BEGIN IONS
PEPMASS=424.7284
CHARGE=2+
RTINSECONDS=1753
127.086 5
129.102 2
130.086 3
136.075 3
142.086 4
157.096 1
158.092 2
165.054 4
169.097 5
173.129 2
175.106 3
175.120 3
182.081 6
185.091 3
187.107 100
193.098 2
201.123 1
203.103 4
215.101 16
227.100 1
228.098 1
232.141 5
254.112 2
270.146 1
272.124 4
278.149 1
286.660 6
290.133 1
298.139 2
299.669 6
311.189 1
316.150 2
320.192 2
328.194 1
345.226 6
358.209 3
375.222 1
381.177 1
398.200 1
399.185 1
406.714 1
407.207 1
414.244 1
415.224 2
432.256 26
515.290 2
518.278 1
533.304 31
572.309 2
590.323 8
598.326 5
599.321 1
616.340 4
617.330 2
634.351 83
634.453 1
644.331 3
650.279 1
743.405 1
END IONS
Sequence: DVTTSIGR - 0.99
PTMs: none
Formula: C34H61N11O14
Mass error: +2.7 ppm
Matched intensity: 78%
Cleavages seen: 6 of 7
Protein match: Apolipoprotein B-100 (APOB, P04114)
Protein positions: 3691-3698
Precursor neutral mass: 847.442 Da
Cleavage: one end was not made by the enzyme
Order not shown by the fragments: D1-V2
Fragment matches:
175.120: y1
232.141: y2
345.226: y3
432.256: y4
533.304: y5
634.351: y6
215.101: b2
316.150: b3
158.092: y1-NH3
328.194: y3-NH3
414.244: y4-H2O
415.224: y4-NH3
515.290: y5-H2O
616.340: y6-H2O
617.330: y6-NH3
358.209: y7-H2O^2+
298.139: b3-H2O
399.185: b4-H2O
187.107: a2
173.129: internal VT-CO
175.106: internal TT-CO
185.091: internal TT-H2O
201.123: internal VT
203.103: internal TT
272.124: internal TTS-H2O
290.133: internal TTS

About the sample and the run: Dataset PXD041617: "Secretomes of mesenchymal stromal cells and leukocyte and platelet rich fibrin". Taxonomy: Homo sapiens. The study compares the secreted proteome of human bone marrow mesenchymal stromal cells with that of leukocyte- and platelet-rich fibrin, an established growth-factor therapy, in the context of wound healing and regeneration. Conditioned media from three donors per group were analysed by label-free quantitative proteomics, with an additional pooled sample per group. The enzyme used for digestion was trypsin. Note that the data were acquired on LTQ Orbitrap Elite with HCD fragmentation.